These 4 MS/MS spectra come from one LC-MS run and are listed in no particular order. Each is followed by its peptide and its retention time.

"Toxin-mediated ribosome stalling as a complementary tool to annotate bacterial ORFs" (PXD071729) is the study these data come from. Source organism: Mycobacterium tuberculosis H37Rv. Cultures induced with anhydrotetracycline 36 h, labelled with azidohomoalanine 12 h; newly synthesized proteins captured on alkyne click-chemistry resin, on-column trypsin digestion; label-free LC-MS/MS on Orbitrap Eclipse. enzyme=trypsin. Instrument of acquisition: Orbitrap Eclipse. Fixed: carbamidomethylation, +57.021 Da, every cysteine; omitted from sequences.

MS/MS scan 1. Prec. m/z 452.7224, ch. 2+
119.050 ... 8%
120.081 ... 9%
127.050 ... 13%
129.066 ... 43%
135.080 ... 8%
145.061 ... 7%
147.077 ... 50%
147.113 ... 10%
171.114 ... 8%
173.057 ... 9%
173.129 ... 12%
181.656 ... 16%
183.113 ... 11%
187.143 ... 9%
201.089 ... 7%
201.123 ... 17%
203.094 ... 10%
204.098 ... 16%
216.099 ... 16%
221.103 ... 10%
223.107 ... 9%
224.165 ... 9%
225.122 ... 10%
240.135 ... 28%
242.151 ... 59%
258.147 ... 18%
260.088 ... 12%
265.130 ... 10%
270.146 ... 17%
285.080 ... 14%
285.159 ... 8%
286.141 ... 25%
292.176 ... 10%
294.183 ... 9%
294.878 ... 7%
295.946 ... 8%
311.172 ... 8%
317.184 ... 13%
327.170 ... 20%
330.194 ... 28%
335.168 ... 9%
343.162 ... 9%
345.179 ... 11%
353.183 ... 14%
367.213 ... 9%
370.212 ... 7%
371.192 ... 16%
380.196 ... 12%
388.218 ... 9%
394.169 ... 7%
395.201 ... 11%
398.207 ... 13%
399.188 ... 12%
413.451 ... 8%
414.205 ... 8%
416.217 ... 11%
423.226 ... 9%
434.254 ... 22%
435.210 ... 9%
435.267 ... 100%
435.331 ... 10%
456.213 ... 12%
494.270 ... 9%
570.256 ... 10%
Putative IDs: {"GDLQSSLGAG": "99%"}
Assignments: 129.066 is y2-H2O+; 145.061 is a2+; 147.077 is y2+; 173.057 is b2+; 204.098 is y3+; 258.147 is a3+; 286.141 is b3+; 317.184 is y4+; 414.205 is b4+; 570.256 is b6-H2O+
tR = 67.0 min

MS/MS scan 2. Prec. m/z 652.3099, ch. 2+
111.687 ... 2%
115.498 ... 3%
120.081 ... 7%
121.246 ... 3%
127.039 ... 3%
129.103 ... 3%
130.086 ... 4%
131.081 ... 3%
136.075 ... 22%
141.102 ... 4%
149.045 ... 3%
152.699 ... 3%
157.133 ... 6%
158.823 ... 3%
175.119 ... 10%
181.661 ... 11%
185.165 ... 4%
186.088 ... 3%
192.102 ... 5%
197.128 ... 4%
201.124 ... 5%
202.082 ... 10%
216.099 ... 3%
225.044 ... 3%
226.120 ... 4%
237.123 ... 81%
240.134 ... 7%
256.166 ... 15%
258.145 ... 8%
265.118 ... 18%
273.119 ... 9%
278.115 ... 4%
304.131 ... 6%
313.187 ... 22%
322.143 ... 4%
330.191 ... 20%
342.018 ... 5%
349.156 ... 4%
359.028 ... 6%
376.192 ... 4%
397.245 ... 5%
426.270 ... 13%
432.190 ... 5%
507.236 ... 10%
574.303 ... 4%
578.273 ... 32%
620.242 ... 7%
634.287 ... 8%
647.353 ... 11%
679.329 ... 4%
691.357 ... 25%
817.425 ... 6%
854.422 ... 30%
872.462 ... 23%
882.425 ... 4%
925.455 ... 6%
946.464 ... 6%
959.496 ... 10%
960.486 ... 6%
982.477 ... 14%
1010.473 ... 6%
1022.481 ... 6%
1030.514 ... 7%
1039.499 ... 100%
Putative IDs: {"TYGGAYIAMNSR": "99%"}
Assignments: 136.075 is imm(Y); 175.119 is y1+; 186.088 is int(GGA); 202.082 is int(NS); 237.123 is a2+; 265.118 is b2+; 278.115 is int(YGG); 304.131 is b3-H2O+; 322.143 is b3+; 376.192 is y3+; 432.190 is b5-H2O+; 507.236 is y4+; 578.273 is y5+; 691.357 is y6+; 854.422 is y7+; 925.455 is y8+; 982.477 is y9+; 1022.481 is y10-NH3+; 1039.499 is y10+
tR = 112.1 min

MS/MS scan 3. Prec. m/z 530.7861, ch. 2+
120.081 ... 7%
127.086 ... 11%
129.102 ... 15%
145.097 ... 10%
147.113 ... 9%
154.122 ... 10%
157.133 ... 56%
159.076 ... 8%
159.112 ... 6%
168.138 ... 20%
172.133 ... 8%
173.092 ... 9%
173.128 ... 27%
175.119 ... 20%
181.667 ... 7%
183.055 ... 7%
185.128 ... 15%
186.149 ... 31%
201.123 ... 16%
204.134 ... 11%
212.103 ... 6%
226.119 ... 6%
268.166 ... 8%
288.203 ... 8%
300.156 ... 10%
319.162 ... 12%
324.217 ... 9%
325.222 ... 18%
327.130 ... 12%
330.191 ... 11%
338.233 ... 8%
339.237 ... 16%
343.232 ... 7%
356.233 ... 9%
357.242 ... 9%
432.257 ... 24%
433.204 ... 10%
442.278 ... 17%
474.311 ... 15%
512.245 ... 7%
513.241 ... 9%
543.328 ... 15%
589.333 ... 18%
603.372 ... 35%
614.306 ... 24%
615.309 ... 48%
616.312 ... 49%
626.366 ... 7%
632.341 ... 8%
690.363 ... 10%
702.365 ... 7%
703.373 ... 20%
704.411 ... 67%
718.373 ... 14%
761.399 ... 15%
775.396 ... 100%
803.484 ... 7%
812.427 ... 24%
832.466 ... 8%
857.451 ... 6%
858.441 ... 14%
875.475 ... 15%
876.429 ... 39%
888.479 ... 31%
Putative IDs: {"ATIGEDVLSR": "99%"}
Assignments: 145.097 is a2+; 173.092 is b2+; 175.119 is y1+; 268.166 is b3-H2O+; 300.156 is int(IGE); 589.333 is y5+; 718.373 is y6+; 775.396 is y7+; 888.479 is y8+
tR = 119.8 min

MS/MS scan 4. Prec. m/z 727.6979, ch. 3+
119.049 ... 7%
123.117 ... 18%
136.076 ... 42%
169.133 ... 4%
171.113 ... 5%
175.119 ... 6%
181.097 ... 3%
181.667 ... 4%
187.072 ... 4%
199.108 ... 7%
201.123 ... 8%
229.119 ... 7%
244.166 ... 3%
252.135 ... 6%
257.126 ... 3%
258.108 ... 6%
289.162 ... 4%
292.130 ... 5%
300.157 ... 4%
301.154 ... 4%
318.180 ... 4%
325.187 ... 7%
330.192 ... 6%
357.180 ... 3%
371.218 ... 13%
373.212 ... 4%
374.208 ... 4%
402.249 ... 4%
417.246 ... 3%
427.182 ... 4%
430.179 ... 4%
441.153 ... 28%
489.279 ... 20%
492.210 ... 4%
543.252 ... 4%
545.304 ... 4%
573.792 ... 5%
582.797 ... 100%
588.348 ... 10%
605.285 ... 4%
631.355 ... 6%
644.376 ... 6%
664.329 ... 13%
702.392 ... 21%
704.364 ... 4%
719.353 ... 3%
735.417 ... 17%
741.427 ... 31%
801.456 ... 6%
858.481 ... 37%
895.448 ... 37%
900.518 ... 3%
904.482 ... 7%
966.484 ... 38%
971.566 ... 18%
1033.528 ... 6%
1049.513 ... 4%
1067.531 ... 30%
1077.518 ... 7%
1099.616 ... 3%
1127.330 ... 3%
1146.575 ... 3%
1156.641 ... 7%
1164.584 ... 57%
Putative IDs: {"ADAAYLVDETVEYPVQVNGK": "99%"}
Assignments: 136.076 is imm(Y); 187.072 is b2+; 258.108 is b3+; 301.154 is y3-NH3+; 318.180 is y3+; 371.218 is y7++; 417.246 is y4+; 492.210 is b5+; 545.304 is y5+; 605.285 is b6+; 644.376 is y6+; 704.364 is b7+; 741.427 is y7+; 904.482 is y8+; 1033.528 is y9+
Probably mixed in: DLAGQLGVAANTVAR, charge 2, m/z 728.40; its peaks: 175.119 is y1+; 229.119 is b2+; 300.157 is b3+; 631.355 is y6+; 702.392 is y7+; 801.456 is y8+; 858.481 is y9+; 971.566 is y10+; 1099.616 is y11+; 1156.641 is y12+
tR = 124.0 min